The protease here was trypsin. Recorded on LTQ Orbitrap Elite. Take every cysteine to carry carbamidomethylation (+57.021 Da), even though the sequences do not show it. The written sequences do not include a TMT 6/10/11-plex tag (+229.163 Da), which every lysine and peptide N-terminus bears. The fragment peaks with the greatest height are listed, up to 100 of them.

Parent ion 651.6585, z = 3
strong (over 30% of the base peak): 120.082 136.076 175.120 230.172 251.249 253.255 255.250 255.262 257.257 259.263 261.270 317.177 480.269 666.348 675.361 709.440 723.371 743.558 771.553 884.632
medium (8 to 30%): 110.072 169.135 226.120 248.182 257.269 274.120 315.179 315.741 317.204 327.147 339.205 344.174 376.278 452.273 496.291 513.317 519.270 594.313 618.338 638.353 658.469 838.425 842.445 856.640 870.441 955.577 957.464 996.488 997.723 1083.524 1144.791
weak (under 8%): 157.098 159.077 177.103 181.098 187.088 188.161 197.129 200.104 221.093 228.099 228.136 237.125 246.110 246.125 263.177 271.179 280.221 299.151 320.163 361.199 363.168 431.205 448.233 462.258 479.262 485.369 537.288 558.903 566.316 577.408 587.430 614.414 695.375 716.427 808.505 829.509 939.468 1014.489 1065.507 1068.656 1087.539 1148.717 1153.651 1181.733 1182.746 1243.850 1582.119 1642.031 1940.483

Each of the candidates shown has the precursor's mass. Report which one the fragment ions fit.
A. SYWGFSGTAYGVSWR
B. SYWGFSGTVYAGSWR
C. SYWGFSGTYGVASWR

C fits best. Ion matches (b and y): 14 for A, 14 for B and 17 for C.

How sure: 0.99
Assignments: {"y1": 175.12, "y2": 361.20, "y3": 448.23, "y4": 519.27, "y5": 618.34, "y6": 675.36, "y7": 838.43, "y8": 939.47, "y9": 996.49, "y10": 1083.52, "b1": 317.20, "b2": 480.27, "b3": 666.35, "b4": 723.37, "b5": 870.44, "b6": 957.46, "b7": 1014.49, "y2-NH3": 344.17, "y3-NH3": 431.21, "y10-H2O": 1065.51, "b2-H2O": 462.26, "a2": 452.27, "a3": 638.35, "a4": 695.38, "a5": 842.45, "SGT-H2O internal": 228.10, "GVA internal": 228.14, "SGT internal": 246.11, "YGV internal": 320.16, "imm F": 120.08, "imm Y": 136.08, "tag ion": 230.17}
Probable second peptide in the scan: KAIIIFVPVPQLR/3 at m/z 651.44, with y4 513.32, b2 658.47, y6 709.44, b3 771.55, y7 808.51, b4 884.63, y8 955.58, b5 997.72, y9 1068.66, b6 1144.79